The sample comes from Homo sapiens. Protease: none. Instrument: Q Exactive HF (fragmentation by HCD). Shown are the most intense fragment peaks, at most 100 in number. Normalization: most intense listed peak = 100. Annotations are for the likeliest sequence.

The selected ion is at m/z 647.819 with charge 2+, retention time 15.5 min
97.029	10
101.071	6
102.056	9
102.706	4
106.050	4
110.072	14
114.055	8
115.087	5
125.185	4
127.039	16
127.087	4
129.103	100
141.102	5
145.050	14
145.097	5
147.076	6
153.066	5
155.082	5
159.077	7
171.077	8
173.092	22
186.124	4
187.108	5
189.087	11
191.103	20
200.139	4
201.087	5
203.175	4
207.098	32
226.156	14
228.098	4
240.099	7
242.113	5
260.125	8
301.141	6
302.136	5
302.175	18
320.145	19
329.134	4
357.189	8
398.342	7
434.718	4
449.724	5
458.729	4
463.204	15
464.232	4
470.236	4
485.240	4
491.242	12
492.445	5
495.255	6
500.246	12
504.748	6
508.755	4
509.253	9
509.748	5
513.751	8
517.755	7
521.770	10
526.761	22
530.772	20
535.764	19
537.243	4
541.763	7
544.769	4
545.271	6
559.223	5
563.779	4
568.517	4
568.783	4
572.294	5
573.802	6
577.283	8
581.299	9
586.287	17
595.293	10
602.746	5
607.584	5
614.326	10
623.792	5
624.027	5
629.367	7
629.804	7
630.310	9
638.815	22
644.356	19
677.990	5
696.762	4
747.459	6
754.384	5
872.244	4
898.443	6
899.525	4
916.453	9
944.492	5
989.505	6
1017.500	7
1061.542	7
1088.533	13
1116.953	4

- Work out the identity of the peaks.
  m/z 106.05: y1 +S
m/z 207.10: y2 +T
m/z 114.06: b1 +(ac)-A
m/z 201.09: b2 +S
m/z 357.19: b3 +R
m/z 614.33: b5 +KE
m/z 916.45: b9
m/z 458.73: b9^2
m/z 1017.50: b10 +T
m/z 509.25: b10^2
m/z 1088.53: b11 +A
m/z 544.77: b11^2
m/z 595.29: b12^2 +T
m/z 189.09: y2-H2O
m/z 260.13: y3-H2O
m/z 754.38: b7-H2O
m/z 898.44: b9-H2O
m/z 449.72: b9-H2O^2
m/z 500.25: b10-H2O^2
m/z 535.76: b11-H2O^2
m/z 586.29: b12-H2O^2
m/z 173.09: a2
m/z 989.51: a10
m/z 638.82: prec-H2O^2
m/z 102.06: Imm-E
m/z 545.27: b11^2+i

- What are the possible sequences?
  (ac)-ASRKEGTGSTATS [0.99]

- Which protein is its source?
  Eukaryotic translation initiation factor 3 subunit H (EIF3H, O15372), residues 2 to 14.

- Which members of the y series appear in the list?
  y1 and y2.

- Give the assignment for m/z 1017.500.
  m/z 1017.500 is due to b10, that is, the first 10 residues (ASRKEGTGST), charge 1+.